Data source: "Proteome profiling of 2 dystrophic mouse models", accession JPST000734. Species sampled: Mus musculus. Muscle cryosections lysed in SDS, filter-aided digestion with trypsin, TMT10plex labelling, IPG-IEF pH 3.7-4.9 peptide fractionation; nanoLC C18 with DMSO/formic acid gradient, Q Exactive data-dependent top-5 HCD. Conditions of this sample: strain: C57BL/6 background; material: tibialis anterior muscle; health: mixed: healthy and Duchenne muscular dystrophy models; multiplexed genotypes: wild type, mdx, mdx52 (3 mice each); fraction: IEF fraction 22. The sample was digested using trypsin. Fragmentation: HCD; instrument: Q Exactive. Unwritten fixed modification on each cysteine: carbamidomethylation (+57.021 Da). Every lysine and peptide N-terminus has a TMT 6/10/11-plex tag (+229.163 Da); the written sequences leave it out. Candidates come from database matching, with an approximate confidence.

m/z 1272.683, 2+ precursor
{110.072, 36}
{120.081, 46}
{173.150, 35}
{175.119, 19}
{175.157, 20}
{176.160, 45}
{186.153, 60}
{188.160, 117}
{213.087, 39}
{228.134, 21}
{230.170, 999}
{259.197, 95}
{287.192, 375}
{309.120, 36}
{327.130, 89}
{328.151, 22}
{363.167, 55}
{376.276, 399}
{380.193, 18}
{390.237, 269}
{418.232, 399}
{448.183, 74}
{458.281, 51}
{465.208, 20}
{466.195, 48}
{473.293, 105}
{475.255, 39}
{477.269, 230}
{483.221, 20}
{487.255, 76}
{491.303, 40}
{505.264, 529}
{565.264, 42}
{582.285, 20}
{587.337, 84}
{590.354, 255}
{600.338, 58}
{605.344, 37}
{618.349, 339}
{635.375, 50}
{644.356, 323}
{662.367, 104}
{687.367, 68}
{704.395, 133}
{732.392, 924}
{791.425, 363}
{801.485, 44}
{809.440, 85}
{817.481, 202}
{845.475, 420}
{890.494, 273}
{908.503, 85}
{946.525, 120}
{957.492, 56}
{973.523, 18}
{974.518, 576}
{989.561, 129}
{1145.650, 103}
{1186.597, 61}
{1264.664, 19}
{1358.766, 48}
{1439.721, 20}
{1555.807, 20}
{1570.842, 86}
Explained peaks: -
ID: unidentified